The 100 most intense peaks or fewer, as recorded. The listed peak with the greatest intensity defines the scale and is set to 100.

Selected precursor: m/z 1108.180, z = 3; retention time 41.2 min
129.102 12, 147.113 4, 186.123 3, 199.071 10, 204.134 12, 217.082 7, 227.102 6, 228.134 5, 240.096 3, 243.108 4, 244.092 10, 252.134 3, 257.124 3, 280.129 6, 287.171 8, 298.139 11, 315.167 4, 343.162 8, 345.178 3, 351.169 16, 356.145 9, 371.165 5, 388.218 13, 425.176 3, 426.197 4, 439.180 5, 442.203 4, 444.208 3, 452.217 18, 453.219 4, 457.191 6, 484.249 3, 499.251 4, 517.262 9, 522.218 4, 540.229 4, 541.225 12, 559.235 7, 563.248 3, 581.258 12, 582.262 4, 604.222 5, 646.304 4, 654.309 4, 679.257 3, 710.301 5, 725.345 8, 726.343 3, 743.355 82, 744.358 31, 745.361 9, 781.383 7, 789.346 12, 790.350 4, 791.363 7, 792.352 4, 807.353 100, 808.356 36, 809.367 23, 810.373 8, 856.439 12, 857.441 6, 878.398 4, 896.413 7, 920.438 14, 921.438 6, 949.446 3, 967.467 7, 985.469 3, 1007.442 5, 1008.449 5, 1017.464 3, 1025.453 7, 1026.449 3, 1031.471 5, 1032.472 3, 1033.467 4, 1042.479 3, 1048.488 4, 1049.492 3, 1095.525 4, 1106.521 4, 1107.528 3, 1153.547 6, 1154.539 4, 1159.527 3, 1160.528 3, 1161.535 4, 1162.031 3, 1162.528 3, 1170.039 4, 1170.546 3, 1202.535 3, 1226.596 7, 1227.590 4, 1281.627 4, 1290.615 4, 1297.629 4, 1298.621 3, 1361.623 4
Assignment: ESVQDLHSEKKM(+15.99)FEEQANQQIPEETM(+15.99)GK
Est. probability: 0.99
Formula: C138H220N38O53S2
Bond coverage: 16 of 27
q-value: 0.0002
Protein: Uncharacterized protein (ALT_2405, A0AAN4PE96)
Location: 125-152
Annotated peaks: 129.102 = y1-18, 147.113 = y1, 186.123 = y2-18, 199.071 = b2-18, 204.134 = y2, 217.082 = b2, 227.102 = internal PE, 228.134 = internal VQ, 243.108 = internal NQ, 244.092 = internal QD, 257.124 = internal QQ, 287.171 = y3-64, 298.139 = b3-18, 315.167 = internal SVQ, 343.162 = internal VQD, 345.178 = internal SEK, 351.169 = y3, 356.145 = internal PEE, 371.165 = internal NQQ, 388.218 = y4-64, 426.197 = b4-18, 442.203 = internal QANQ, 444.208 = b4, 452.217 = y4, 453.219 = y4 isotope, 457.191 = internal PEET, 484.249 = internal NQQI, 517.262 = y5-64, 541.225 = b5-18, 559.235 = b5, 563.248 = y5-18, 581.258 = y5, 582.262 = y5 isotope, 646.304 = y6-64, 654.309 = b6-18, 710.301 = y6, 743.355 = y7-64, 744.358 = y7-64 isotope, 745.361 = y7-64 2nd isotope, 789.346 = y7-18, 790.350 = y7-18 isotope, 791.363 = b7-18, 792.352 = b7-17, 807.353 = y7, 808.356 = y7 isotope, 809.367 = y7 2nd isotope, 810.373 = y7 3rd isotope, 856.439 = y8-64, 857.441 = y8-64 isotope, 878.398 = b8-18, 896.413 = b8, 920.438 = y8, 921.438 = y8 isotope, 1007.442 = b9-18, 1008.449 = b17-17^2, 1025.453 = b9, 1026.449 = b9 isotope, 1031.471 = y9-17, 1032.472 = y9-17 isotope, 1048.488 = y9, 1049.492 = y9 isotope, 1153.547 = b10, 1159.527 = y10-17, 1160.528 = y10-17 isotope, 1161.535 = y10-17 2nd isotope, 1226.596 = y11-64, 1227.590 = y11-64 isotope, 1297.629 = y12-64, 1361.623 = y12

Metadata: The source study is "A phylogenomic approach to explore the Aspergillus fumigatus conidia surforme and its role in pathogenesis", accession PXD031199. Sample conditions: material: conidial surface peptides (trypsin shaving); medium: potato dextrose agar. Digested with trypsin. The data come from Q Exactive HF.